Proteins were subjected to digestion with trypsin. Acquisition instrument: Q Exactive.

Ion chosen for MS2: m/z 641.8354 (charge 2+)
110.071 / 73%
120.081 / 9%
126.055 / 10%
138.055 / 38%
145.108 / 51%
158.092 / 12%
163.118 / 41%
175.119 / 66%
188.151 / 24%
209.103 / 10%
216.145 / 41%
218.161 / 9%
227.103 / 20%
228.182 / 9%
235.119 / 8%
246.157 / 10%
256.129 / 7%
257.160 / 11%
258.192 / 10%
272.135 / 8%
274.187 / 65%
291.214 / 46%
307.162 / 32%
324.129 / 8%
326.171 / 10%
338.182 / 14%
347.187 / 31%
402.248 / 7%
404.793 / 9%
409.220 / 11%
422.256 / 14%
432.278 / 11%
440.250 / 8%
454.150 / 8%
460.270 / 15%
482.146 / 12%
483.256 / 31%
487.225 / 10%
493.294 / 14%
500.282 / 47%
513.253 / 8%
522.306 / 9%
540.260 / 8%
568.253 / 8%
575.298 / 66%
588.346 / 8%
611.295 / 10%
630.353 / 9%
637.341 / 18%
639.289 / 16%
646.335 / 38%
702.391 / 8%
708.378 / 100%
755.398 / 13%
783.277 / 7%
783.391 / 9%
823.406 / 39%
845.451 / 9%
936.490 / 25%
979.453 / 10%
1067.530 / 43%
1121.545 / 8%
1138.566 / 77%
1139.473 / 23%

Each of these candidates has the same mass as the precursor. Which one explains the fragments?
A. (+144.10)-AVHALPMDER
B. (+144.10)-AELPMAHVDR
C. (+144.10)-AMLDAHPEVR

Best fit: C

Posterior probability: 0.99
Annotated peaks:
- 110.071: immonium H
- 145.108: cleaved tag
- 158.092: y1-NH3
- 175.119: y1
- 188.151: a1
- 209.103: int. AH
- 216.145: b1
- 227.103: int. PE
- 235.119: int. HP
- 257.160: y2-NH3
- 274.187: y2
- 324.129: int. DAH
- 326.171: int. PEV
- 347.187: b2
- 432.278: a3
- 460.270: b3
- 483.256: y4-NH3
- 500.282: y4
- 575.298: b4
- 637.341: y5
- 646.335: b5
- 708.378: y6
- 755.398: a6
- 783.391: b6
- 823.406: y7
- 936.490: y8
- 1067.530: y9